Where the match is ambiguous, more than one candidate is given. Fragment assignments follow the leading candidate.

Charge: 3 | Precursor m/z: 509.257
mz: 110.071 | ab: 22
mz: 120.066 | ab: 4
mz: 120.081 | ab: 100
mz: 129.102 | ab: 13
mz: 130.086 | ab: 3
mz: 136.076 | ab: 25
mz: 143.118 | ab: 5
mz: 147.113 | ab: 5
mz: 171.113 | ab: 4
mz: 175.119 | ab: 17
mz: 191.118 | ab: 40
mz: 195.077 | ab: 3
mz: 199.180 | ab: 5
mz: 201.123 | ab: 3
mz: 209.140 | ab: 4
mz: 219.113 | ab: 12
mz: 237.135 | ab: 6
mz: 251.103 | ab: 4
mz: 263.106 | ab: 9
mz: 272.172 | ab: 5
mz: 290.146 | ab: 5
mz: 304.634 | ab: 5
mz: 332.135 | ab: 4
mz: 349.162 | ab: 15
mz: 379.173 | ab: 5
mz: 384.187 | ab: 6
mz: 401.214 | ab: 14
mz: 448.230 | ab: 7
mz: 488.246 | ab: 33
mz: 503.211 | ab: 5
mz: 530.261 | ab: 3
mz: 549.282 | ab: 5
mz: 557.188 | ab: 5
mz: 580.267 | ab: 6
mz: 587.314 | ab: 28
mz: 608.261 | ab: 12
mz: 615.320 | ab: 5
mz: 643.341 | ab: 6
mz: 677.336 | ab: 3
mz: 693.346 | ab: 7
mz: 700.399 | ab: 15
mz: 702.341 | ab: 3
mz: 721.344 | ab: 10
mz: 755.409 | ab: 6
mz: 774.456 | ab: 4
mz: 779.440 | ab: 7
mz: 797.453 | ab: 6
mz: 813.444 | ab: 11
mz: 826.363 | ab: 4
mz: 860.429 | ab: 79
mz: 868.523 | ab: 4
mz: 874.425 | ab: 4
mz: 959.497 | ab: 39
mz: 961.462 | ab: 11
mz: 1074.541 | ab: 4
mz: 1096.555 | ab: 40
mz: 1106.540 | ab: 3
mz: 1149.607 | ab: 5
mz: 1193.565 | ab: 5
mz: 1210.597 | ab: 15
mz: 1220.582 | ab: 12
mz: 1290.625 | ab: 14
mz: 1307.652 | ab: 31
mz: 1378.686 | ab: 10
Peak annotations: 175.12 y1 +R | 401.21 y3 +PE | 488.25 y4 +S | 587.31 y5 +V | 700.40 y6 +I | 860.43 y7 +C[Carbamidomethyl] | 959.50 y8 +V | 1096.56 y9 +H | 1210.60 y10 +N | 1307.65 y11 +P | 1378.69 y12 +A | 219.11 b2 +FA | 826.36 b7 | 384.19 y3-NH3 | 1193.57 y10-NH3 | 1290.63 y11-NH3 | 191.12 a2 | 209.14 HV-CO internal | 237.14 HV internal | 349.16 PNH internal | 448.23 PNHV internal | 608.26 PNHVC[Carbamidomethyl] internal | 721.34 PNHVC[Carbamidomethyl]I internal | 110.07 Imm-H | 120.08 Imm-F
Candidate: FAPNHVC[Carbamidomethyl]IVSPER - confident
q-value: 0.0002 | Precursor neutral mass: 1524.749 Da

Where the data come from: Protein digestion was performed with trypsin. The mass spectrometer was Orbitrap Exploris 480.